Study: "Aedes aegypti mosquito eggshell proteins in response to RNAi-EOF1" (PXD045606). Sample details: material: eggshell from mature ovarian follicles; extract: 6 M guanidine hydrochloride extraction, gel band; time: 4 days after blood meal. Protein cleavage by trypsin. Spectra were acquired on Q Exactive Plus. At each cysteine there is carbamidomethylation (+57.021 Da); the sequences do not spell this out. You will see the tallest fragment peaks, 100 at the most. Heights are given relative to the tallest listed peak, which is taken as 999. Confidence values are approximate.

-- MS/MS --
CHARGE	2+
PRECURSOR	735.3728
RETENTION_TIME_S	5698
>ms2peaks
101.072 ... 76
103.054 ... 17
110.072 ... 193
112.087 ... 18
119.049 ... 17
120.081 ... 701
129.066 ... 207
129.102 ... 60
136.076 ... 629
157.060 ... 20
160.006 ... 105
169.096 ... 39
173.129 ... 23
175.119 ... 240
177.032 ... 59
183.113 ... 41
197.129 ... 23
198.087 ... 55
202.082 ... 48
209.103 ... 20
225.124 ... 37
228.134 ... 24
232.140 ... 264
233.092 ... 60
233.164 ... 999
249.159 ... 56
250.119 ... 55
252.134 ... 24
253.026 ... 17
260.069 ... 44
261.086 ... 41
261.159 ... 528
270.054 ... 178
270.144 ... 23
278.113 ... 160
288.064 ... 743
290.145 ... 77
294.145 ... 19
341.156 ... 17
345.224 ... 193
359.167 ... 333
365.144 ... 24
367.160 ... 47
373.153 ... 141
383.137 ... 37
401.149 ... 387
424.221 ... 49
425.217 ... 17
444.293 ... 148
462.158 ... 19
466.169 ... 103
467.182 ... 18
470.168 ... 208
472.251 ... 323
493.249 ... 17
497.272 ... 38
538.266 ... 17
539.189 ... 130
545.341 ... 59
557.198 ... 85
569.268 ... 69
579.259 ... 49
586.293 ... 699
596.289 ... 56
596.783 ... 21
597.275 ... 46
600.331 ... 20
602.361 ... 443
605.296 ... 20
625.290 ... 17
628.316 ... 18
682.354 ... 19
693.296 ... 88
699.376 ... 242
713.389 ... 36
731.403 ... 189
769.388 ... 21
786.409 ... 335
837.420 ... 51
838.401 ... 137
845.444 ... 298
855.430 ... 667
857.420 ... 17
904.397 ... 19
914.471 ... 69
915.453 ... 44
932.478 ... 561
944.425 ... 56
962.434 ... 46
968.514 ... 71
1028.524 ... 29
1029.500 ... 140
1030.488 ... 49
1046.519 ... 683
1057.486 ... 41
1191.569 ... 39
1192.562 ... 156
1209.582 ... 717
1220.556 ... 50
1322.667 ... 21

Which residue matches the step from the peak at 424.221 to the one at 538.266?
gap=114.045; residue=asparagine (N); residue mass=114.043

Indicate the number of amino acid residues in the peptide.
Peptide length = 13 residues.

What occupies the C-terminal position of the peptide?
Residue: arginine (R).

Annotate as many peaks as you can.
| m/z | ion |
|---|---|
| 233.16 | a(2)+ |
| 1209.58 | y(11)+ |
| 120.08 | imm(F) |
| 1046.52 | y(10)+ |
| 136.08 | imm(Y) |
| 932.48 | y(9)+ |
| 261.16 | b(2)+ |
| 602.36 | y(6)+ |
| 845.44 | y(8)+ |
| 232.14 | y(2)+ |
| 175.12 | y(1)+ |
| 345.22 | y(3)+ |
| 731.40 | y(7)+ |
| 278.11 | int(YN) |
| 1192.56 | y(11)-NH3+ |
| 444.29 | y(4)+ |
| 1029.50 | y(10)-NH3+ |
| 914.47 | y(9)-H2O+ |
| 545.34 | y(5)+ |
| 596.29 | y(11)-H2O++ |
| 250.12 | int(YN-CO) |
| 424.22 | b(3)+ |
| 202.08 | int(NS) |
| 915.45 | y(9)-NH3+ |
| 1191.57 | y(11)-H2O+ |
| 713.39 | y(7)-H2O+ |
| 365.14 | int(YNS) |
| 596.78 | y(11)-NH3++ |
| 1322.67 | y(12)+ |
| 605.30 | y(11)++ |
| 112.09 | imm(R-NH3) |
| 538.27 | b(4)+ |

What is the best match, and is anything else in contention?
FLYNSNEGTVLGR
Assignment confidence: almost certain